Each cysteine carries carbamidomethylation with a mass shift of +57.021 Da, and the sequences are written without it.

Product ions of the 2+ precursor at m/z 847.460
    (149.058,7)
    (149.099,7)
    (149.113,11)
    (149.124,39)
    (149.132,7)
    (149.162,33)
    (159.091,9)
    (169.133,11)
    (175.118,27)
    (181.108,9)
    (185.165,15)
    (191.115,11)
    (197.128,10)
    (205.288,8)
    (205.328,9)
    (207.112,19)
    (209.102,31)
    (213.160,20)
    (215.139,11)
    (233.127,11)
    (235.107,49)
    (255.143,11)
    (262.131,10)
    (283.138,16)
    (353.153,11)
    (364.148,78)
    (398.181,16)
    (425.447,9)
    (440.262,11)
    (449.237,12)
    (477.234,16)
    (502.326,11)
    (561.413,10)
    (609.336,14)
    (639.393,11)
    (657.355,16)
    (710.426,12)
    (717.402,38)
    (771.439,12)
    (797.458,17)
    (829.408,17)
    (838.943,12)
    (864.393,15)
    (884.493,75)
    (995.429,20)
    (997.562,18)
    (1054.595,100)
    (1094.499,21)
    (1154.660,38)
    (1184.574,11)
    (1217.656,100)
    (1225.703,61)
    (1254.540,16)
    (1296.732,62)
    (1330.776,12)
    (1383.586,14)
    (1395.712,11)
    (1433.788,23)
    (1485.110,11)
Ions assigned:
y1: 175.118
a2: 233.127
y2-NH3: 255.143
b3: 398.181
y4: 440.262
y14^2: 717.402
y7: 771.439
p-NH3^2: 838.943
y11: 1154.660
y12: 1225.703
y13: 1296.732
y14: 1433.788
Match: YPHAAVNGLFLAPAPR
Reliability: 90%
Runners-up: none
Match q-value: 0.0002
Species: Homo sapiens
Probably mixed in: YAEIYGISSAHTLLR/2 at m/z 847.45, with b2 235.107, b3 364.148, b4 477.234, y5 639.393, y6 710.426, y7 797.458, y8 884.493, y10 1054.595, y11 1217.656

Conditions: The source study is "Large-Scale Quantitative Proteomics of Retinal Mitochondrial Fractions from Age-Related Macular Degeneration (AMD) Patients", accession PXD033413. The sample was sourced from Homo sapiens. Sample details: material: retinal pigment epithelium, organelle-enriched fraction; clinical group: no AMD (Minnesota Grading System stage 1). Protein digestion was performed with trypsin. Acquisition instrument: Orbitrap Fusion Lumos.